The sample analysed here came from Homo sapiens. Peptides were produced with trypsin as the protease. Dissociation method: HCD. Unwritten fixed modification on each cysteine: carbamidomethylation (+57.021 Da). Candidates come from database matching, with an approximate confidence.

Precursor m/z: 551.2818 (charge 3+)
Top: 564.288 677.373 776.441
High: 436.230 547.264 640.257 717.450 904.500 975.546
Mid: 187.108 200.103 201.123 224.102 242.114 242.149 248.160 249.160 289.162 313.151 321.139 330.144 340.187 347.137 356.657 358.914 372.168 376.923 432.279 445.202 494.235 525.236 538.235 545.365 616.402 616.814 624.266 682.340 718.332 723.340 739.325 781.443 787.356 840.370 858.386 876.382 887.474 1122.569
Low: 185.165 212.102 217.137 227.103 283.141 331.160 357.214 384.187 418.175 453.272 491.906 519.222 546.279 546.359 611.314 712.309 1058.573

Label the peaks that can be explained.
289.162 y2
436.230 y3
564.288 y4
677.373 y5
776.441 y6
904.500 y7
1122.569 y9
331.160 b4
876.382 b9
546.279 y4-H2O
547.264 y4-NH3
887.474 y7-NH3
1058.573 y9-CH4SO
242.114 b3-H2O
313.151 b4-H2O
384.187 b5-H2O
200.103 int AQ
242.149 int LQ
347.137 int AQM[+15.9949]
418.175 int AAQM[+15.9949]

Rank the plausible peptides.
1. GTTAAQM[+15.9949]AQVLQFNR (secure)

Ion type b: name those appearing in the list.
b4 and b9.

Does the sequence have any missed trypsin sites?
No missed sites.

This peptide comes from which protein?
Serpin B10 (SERPINB10, P48595), residues 48 to 62.